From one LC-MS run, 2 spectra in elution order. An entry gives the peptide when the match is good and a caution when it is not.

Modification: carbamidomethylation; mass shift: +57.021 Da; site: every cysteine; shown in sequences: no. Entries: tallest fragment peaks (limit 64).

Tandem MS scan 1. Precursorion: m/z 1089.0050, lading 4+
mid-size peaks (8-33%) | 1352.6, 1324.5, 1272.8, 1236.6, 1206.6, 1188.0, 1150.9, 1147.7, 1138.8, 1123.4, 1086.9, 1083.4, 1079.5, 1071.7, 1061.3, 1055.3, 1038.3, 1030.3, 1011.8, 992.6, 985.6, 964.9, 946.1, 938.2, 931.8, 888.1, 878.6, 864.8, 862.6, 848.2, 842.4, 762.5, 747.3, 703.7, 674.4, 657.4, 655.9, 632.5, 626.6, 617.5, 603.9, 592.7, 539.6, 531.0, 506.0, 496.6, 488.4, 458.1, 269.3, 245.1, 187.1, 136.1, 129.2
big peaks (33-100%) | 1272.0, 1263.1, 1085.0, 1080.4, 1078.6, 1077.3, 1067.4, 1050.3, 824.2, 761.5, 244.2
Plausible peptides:
* DVYYHEAAEQVTDECPAEAVEAEHPLFILYTSGSTGQPK isolated at M+1 - probable
Calculated monoisotopic mass: 4350.9903 Da
Observed mass: 4351.991 Da (M+1 peak)
Residues the ladder does not order: D1-E9, V11-C15, P16-A17, A19-V20, E21-A22, E23-L26, L29-Y30, S34-Q37, P38-K39
Identified fragments: 129.2 is y1-18 | 136.1 is imm Y | 244.2 is y2 | 603.9 is b10^2 | 617.5 is y6 | 626.6 is y12^2 | 657.4 is y7-17 | 674.4 is y7 | 761.5 is y8 | 762.5 is y8 isotope | 848.2 is y24^3 | 862.6 is y9 | 938.2 is y17^2 | 985.6 is b26^3 | 1038.3 is y19^2 | 1078.6 is b9 | 1079.5 is b9 isotope | 1123.4 is y21^2 | 1138.8 is y11 | 1188.0 is y22^2 | 1206.6 is b10 | 1272.0 is y24^2

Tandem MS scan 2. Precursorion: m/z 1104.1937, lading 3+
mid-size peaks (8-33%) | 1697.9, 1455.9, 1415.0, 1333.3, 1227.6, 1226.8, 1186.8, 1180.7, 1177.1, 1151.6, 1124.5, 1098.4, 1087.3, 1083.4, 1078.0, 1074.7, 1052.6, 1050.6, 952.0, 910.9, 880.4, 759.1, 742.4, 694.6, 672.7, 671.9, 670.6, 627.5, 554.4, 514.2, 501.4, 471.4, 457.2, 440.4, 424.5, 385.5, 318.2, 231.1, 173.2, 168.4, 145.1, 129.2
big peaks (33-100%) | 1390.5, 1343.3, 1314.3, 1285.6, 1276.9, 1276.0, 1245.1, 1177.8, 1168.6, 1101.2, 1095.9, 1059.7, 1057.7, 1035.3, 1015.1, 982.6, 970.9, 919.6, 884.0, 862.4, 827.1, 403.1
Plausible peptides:
* TAETELDVVEGMQFDRGYLSPYFVTNAEK isolated at M+1 - possible
Observed mass: 3309.559 Da (M+1 peak)
Identified fragments: 129.2 is y1-18 | 145.1 is a2 | 173.2 is b2 | 231.1 is y4^2 | 403.1 is b4 | 514.2 is b5-18 | 742.4 is b7-18 | 880.4 is y15^2 | 1050.6 is y9-18 | 1074.7 is y18-18^2 | 1078.0 is b19^2 | 1083.4 is y18^2 | 1087.3 is b10 | 1276.0 is y22^2 | 1333.3 is y23^2

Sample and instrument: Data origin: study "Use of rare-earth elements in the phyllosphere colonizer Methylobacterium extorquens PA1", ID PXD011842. The sample was prepared from Methylorubrum extorquens PA1. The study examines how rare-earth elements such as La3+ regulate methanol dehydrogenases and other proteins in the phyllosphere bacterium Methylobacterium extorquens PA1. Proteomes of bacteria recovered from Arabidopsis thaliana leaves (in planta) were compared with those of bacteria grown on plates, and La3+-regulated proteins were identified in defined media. The sample: strain: PA1; material: bacterial cells; setting: in planta (Arabidopsis thaliana phyllosphere). Protein cleavage by trypsin. Spectra were acquired by HCD fragmentation; the instrument was Orbitrap Fusion. Expect fragment mass errors of up to 0.5 m/z.